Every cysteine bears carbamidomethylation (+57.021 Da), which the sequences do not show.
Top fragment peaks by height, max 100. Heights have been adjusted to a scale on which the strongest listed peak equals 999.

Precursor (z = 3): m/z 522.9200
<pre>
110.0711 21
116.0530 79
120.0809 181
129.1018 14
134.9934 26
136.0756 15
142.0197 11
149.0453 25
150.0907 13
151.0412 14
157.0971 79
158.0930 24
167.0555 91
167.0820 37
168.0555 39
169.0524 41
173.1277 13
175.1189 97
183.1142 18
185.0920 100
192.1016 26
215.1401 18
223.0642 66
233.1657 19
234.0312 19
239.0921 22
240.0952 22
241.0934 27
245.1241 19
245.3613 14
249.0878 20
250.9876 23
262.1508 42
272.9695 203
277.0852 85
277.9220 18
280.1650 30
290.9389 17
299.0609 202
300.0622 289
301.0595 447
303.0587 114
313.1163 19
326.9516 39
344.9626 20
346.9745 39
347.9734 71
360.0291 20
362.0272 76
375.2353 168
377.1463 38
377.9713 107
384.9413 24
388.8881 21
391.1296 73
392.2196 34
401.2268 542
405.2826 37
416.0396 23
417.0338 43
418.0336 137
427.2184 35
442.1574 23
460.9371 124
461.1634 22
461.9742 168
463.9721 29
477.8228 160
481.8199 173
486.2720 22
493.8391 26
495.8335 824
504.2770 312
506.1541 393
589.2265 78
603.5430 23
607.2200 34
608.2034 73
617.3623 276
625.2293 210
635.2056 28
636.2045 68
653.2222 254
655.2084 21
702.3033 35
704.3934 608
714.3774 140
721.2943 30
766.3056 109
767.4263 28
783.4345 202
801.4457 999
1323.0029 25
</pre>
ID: M[Oxidation]ENDFLPSLELSR (confidence 99%)
Modifications: oxidation on M1; Monoisotopic mass: 1565.7396 Da; Precursor mass error: -0.9 ppm; Explained intensity: 52%; Backbone bonds with an ion: 11 of 12; Source protein: Inositol polyphosphate 5-phosphatase OCRL (OCRL, Q01968); Residues: 557-569; Measured neutral mass: 1565.738 Da; Stretches of unproven order: M1-E2
Fragment assignments: 120.0809 imm F, 157.0971 internal PS-CO, 158.0930 y1-NH3, 167.0820 internal PS-H2O, 175.1189 y1, 185.0920 internal PS, 245.1241 y2-NH3, 249.0878 a2, 262.1508 y2, 277.0852 b2, 375.2353 y3, 377.1463 internal NDF, 391.1296 b3, 392.2196 y7-H2O²⁺, 401.2268 y7²⁺, 427.2184 internal PSLE, 442.1574 b4-CH4SO, 486.2720 y4-H2O, 504.2770 y4, 506.1541 b4, 589.2265 b5-CH4SO, 617.3623 y5, 625.2293 a5, 653.2222 b5, 704.3934 y6, 766.3056 b6, 783.4345 y7-H2O, 801.4457 y7

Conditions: The sample derives from Homo sapiens. Digestion: trypsin. The data were collected using HCD fragmentation.